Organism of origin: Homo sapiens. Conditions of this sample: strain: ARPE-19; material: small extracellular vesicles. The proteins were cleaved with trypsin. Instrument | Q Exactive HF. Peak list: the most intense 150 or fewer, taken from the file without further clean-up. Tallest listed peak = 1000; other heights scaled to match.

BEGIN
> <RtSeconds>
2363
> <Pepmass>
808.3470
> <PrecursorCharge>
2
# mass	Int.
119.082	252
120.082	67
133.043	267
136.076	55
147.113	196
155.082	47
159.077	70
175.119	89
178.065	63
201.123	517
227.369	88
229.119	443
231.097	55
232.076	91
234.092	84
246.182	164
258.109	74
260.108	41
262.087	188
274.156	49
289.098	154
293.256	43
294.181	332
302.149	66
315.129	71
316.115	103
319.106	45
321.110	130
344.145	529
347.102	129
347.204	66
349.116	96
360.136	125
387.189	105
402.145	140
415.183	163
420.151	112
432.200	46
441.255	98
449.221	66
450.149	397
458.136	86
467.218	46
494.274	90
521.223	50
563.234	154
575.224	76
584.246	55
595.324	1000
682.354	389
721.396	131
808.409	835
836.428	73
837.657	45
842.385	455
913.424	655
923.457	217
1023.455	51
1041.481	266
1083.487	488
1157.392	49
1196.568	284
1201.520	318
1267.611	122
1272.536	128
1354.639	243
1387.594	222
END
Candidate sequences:
  VEDAC[Carbamidomethyl]QAC[Carbamidomethyl]SPGFFK	confident, 99%
Elemental formula: C69H102N18O23S2 | Error: -0.8 ppm | Matched intensity: 57% | Backbone bonds with an ion: 11 of 13 | Source protein: Ephrin type-A receptor 2 (EPHA2, P29317) | Residues whose order the peaks leave open: V1-E2, P10-G11
Peak annotations: 147.113 is y1+, 294.181 is y2+, 441.255 is y3+, 595.324 is y5+, 682.354 is y6+, 842.385 is y7+, 913.424 is y8+, 1041.481 is y9+, 1201.520 is y10+, 1272.536 is y11+, 1387.594 is y12+, 229.119 is b2+, 344.145 is b3+, 415.183 is b4+, 201.123 is a2+, 387.189 is a4+, 155.082 is int(PG), 232.076 is int(AC[Carbamidomethyl]), 289.098 is int(C[Carbamidomethyl]Q), 302.149 is int(PGF), 316.115 is int(EDA), 319.106 is int(AC[Carbamidomethyl]S), 347.102 is int(DAC[Carbamidomethyl]), 360.136 is int(AC[Carbamidomethyl]Q), 402.145 is int(C[Carbamidomethyl]SPG), 449.221 is int(PGFF), 120.082 is imm(F), 133.043 is imm(C(cam))